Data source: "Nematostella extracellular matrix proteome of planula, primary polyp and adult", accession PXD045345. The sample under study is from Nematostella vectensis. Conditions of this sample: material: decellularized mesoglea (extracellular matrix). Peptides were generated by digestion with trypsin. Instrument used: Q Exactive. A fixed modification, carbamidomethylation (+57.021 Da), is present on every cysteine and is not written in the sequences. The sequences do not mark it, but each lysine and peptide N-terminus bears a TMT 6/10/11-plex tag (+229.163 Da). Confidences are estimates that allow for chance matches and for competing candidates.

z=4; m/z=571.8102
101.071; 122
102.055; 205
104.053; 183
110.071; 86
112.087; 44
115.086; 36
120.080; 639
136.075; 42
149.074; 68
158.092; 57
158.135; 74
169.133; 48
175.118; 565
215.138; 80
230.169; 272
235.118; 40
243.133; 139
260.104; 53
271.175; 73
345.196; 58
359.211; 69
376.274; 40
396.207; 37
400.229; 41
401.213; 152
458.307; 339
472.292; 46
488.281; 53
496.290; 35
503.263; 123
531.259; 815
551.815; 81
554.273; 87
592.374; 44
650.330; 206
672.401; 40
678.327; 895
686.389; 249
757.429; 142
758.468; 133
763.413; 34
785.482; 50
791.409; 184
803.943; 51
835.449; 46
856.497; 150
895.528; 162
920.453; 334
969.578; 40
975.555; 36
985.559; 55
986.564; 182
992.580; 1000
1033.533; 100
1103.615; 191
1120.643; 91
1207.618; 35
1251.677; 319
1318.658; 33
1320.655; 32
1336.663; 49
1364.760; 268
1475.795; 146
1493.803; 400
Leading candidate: DGEFIELMQPHKPER
Confidence in the match: almost certain
Alternative assignments: none found
Modifications: only the fixed ones; Chemical formula: C96[13C]8H164N24[15N]2O29S; Calculated mass: 2283.2087 Da; Error: +1.3 ppm; Backbone bonds with an ion: 12 of 14; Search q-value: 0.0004; Protein: Protein phosphatase 1E (NEMVEDRAFT_v1g95978, A7RWJ9); Taxon: Nematostella vectensis
Matched peaks: y1 at 175.118 | y3 at 401.213 | y4 at 758.468 | y5 at 895.528 | y6 at 992.580 | y7 at 1120.643 | y8 at 1251.677 | y9 at 1364.760 | y10 at 1493.803 | y11^2 at 803.943 | b1 at 345.196 | b3 at 531.259 | b4 at 678.327 | b5 at 791.409 | b6 at 920.453 | b7 at 1033.533 | y1-17 at 158.092 | y6-17 at 975.555 | y6-17^2 at 488.281 | y7-17 at 1103.615 | y7-18^2 at 551.815 | y10-18 at 1475.795 | a3 at 503.263 | a4 at 650.330 | a5 at 763.413 | IE-28 internal at 215.138 | PH internal at 235.118 | IE internal at 243.133 | MQ internal at 260.104 | PHK internal at 592.374 | imm(Q) at 101.071 | imm(E) at 102.055 | imm(M) at 104.053 | imm(H) at 110.071 | imm(R-17) at 112.087 | imm(F) at 120.080 | whole tag at 230.169